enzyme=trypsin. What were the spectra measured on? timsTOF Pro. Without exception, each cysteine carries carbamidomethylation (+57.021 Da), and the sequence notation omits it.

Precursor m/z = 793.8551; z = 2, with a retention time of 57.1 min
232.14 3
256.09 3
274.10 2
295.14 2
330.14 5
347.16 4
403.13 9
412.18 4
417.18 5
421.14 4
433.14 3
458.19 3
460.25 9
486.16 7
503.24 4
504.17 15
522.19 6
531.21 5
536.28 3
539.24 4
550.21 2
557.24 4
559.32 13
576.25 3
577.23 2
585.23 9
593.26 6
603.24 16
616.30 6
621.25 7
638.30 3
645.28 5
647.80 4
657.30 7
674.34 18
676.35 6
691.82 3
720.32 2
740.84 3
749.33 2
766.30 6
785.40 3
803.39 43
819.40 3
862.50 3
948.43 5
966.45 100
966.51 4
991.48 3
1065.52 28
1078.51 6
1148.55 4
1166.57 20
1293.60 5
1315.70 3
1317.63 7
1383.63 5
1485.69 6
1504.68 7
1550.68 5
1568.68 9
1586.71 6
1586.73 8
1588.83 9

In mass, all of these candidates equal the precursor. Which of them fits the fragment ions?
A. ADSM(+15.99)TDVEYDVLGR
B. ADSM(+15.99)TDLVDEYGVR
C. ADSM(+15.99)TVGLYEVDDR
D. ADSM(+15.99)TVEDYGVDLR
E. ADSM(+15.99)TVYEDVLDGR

ADSM(+15.99)TVYEDVLDGR (E). The b and y ions that match come to 8 for A, 6 for B, 8 for C, 9 for D and 14 for E.

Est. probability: 0.99
Identified fragments: 232.14 y2 | 347.16 y3 | 460.25 y4 | 559.32 y5 | 674.34 y6 | 803.39 y7 | 966.45 y8 | 1065.52 y9 | 1166.57 y10 | 657.30 y11 2+ | 274.10 b3 | 421.14 b4 | 522.19 b5 | 621.25 b6 | 330.14 y3-NH3 | 948.43 y8-H2O | 1148.55 y10-H2O | 691.82 y12-H2O 2+ | 749.33 y13-H2O 2+ | 256.09 b3-H2O | 403.13 b4-H2O | 504.17 b5-H2O | 603.24 b6-H2O | 720.32 b7-CH4SO | 766.30 b7-H2O | 593.26 a6